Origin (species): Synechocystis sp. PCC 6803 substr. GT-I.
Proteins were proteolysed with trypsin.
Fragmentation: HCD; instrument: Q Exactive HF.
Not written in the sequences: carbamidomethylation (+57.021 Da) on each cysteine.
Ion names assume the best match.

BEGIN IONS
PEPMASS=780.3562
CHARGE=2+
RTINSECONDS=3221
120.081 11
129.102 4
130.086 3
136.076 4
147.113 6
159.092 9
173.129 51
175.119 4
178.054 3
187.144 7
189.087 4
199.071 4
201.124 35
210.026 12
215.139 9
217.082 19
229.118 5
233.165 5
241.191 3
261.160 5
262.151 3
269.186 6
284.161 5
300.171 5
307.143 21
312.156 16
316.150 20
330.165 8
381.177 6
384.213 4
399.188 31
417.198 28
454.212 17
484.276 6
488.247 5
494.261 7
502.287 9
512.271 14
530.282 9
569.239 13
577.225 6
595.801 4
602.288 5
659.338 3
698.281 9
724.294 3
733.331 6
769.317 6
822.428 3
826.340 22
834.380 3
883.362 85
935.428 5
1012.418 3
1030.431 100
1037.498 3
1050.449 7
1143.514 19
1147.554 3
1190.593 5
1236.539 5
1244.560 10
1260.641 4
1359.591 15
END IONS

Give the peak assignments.
120.081 immonium F | 129.102 y1-H2O | 130.086 y1-NH3 | 147.113 y1 | 173.129 a2 | 187.144 int(TL-CO) | 189.087 int(DT-CO) | 199.071 int(DT-H2O) | 201.124 b2 | 215.139 int(TL) | 217.082 int(DT) | 229.118 int(LD) | 233.165 int(LF-CO) | 261.160 int(LF) | 307.143 y2 | 312.156 int(LDT-H2O) | 316.150 b3 | 330.165 int(LDT) | 399.188 b4-H2O | 417.198 b4 | 454.212 y3 | 502.287 a5 | 512.271 b5-H2O | 530.282 b5 | 569.239 y4 | 659.338 b6-H2O | 698.281 y5 | 769.317 y6 | 826.340 y7 | 883.362 y8 | 1012.418 y9-H2O | 1030.431 y9 | 1143.514 y10 | 1244.560 y11 | 1359.591 y12

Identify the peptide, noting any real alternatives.
SLDTLFGGAEDFCK
Est. probability: 0.99
Also possible: -